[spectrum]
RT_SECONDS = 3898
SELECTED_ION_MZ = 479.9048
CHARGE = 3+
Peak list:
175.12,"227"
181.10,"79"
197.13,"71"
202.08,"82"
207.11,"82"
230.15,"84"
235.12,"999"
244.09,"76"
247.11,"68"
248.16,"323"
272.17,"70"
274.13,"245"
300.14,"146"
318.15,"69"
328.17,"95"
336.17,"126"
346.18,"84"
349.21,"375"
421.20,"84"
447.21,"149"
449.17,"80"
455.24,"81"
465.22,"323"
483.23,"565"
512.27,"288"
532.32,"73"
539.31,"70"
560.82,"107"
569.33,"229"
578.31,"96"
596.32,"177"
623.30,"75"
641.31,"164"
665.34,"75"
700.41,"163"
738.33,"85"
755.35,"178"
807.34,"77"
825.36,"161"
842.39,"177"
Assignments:
y2: 248.16
y3: 349.21
y4: 512.27
y5: 641.31
y6: 755.35
y7: 842.39
b2: 235.12
b3: 336.17
b4: 483.23
b5: 596.32
y2-H2O: 230.15
y5-H2O: 623.30
y6-NH3: 738.33
y7-NH3: 825.36
b3-H2O: 318.15
b4-H2O: 465.22
b5-H2O: 578.31
b6-H2O: 665.34
a4: 455.24
internal SN: 202.08
internal NE: 244.09
internal PTF-H2O: 328.17
internal PTF: 346.18
Shortlist: {"HPTFLSNEYTTK": "firm"}
PTMs: none; Elemental formula: C65H96N16O21; Precursor mass error: -0.7 ppm; Matched intensity: 70%; Backbone bonds with an ion: 9 of 11; From protein: Pyruvate carboxylase (pyc, Q5LU87); Residues: 438-449; Observed mass: 1436.693 Da; Order not fixed by the main ion series: H1-P2, T11-K12

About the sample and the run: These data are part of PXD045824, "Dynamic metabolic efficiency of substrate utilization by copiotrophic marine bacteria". Organisms in this study: Alteromonas macleodii and Ruegeria pomeroyi DSS-3. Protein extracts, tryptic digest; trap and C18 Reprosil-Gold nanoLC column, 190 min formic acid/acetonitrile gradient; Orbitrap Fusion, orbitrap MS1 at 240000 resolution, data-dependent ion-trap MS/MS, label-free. The sample: strain: DSS-3; material: cells; medium: acetate. Digestion protease: trypsin. Which instrument? Orbitrap Fusion.